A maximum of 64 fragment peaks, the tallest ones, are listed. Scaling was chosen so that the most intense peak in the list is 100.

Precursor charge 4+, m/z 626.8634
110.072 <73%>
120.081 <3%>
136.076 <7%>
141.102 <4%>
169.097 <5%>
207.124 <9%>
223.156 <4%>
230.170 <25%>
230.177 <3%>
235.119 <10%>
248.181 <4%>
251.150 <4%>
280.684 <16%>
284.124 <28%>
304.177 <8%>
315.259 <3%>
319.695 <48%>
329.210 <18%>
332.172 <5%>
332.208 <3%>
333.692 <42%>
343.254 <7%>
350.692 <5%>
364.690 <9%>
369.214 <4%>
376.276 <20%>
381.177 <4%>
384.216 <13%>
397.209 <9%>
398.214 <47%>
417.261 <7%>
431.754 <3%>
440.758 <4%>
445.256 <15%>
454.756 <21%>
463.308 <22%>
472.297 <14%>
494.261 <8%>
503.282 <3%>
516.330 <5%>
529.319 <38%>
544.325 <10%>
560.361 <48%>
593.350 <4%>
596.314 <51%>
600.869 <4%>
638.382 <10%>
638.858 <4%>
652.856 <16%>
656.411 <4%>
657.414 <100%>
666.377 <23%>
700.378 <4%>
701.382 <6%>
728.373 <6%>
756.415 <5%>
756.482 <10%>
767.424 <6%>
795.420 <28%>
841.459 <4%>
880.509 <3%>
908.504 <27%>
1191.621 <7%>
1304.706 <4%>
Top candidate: [+229.1629]-LEGHELPADLPPHLVPPSK[+229.1629]
Estimated confidence: secure, 99%
Formula: C110[13C]8H188N26[15N]2O31
Monoisotopic mass: 2503.4204 Da
Precursor error: +1.6 ppm
Share of listed intensity explained: 83%
Backbone bonds with an ion: 15 of 18
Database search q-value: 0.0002
Labelled peaks: immonium H (110.072); internal PA-CO (141.102); internal PA (169.097); internal PH-CO (207.124); y2-H2O++ (223.156); cleaved tag (230.170); internal PH (235.119); internal HL (251.150); y3++ (280.684); internal PAD (284.124); a1+ (315.259); y4++ (329.210); internal PPH (332.172); b4++ (333.692); b1+ (343.254); y1+ (376.276); internal LPAD (397.209); b5++ (398.214); internal LPPH (445.256); b6++ (454.756); y2+ (463.308); b2+ (472.297); internal PADLP (494.261); b7++ (503.282); b3+ (529.319); internal PPHLV (544.325); y3+ (560.361); b9++ (596.314); y9++ (600.869); a4+ (638.382); b10++ (652.856); y4+ (657.414); b4+ (666.377); b11++ (701.382); y5+ (756.482); a5+ (767.424); b5+ (795.420); a6+ (880.509); b6+ (908.504); b9+ (1191.621); b10+ (1304.706)

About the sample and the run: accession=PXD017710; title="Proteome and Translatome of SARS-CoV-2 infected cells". Species of origin: Homo sapiens. The sample: run type: fraction series; material: cells; fraction: 5. Digestion: trypsin. Instrument = Q Exactive HF; fragmentation = HCD.